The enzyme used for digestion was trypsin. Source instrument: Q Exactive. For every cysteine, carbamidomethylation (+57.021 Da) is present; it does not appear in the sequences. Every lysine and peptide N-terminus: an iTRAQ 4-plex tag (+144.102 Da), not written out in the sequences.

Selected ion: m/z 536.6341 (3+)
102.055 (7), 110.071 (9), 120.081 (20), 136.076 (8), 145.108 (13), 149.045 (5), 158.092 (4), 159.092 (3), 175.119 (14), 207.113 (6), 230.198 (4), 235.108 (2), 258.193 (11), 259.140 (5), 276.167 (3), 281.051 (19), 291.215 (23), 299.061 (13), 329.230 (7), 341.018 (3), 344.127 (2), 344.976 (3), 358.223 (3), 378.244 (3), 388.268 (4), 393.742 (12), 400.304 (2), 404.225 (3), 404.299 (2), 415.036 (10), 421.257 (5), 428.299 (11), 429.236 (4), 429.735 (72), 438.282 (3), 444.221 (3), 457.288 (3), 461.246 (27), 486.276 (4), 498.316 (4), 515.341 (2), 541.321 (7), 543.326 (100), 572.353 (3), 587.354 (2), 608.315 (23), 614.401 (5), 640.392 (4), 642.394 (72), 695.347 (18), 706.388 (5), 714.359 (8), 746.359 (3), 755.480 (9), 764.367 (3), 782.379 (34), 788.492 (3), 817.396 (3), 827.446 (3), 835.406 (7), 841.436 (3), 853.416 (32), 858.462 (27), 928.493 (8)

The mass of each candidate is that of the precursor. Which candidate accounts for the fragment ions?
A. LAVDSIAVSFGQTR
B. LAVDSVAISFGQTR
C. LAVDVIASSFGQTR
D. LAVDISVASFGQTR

C, peptide LAVDVIASSFGQTR.

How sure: 99%
What each peak is: 120.081 (F immonium), 145.108 (cleaved tag), 158.092 (y1-NH3), 175.119 (y1), 207.113 (internal SF-CO), 230.198 (a1), 235.108 (internal SF), 258.193 (b1), 259.140 (y2-NH3), 276.167 (y2), 329.230 (b2), 400.304 (a3), 404.225 (y3), 428.299 (b3), 444.221 (y4-NH3), 461.246 (y4), 543.326 (b4), 608.315 (y5), 614.401 (a5), 642.394 (b5), 695.347 (y6), 755.480 (b6), 764.367 (y7-H2O), 782.379 (y7), 835.406 (y8-H2O), 853.416 (y8)